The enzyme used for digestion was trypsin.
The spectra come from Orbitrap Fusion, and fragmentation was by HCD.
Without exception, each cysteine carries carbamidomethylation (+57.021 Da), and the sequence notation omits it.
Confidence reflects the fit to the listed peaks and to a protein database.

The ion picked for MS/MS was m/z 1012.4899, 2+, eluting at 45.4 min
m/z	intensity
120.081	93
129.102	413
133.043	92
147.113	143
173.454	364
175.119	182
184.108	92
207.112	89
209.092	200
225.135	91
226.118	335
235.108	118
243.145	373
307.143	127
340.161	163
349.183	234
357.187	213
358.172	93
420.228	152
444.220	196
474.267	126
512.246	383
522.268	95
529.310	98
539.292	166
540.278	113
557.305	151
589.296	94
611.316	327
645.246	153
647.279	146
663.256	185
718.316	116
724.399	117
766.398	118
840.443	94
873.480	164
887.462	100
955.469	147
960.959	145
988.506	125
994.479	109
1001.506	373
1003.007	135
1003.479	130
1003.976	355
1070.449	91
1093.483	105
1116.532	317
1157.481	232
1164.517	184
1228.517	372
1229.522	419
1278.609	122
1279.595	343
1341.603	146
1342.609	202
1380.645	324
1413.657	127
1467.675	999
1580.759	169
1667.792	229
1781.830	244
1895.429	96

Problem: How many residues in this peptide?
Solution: The peptide is 17 residues long.

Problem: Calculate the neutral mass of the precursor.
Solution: That works out to 2022.965 Da: (m/z − 1.00728) × 2.

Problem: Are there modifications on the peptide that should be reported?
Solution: The answer is no.

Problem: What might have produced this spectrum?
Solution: NKNSISTYDNYIVYSSR
Certainty: almost certain, 99%

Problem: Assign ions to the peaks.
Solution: y1 = 175.119, b2-18 = 225.135, b2-17 = 226.118, b2 = 243.145, b3-17 = 340.161, y3 = 349.183, b3 = 357.187, b4 = 444.220, y4 = 512.246, a5 = 529.310, b5-18 = 539.292, b5-17 = 540.278, b5 = 557.305, y5 = 611.316, y6 = 724.399, y7 = 887.462, y16^2+ = 955.469, y8 = 1001.506, parent-18^2+ = 1003.479, parent-17^2+ = 1003.976, y9 = 1116.532, y10 = 1279.595, y11 = 1380.645, b12 = 1413.657, y12 = 1467.675, y13 = 1580.759, y14 = 1667.792, y15 = 1781.830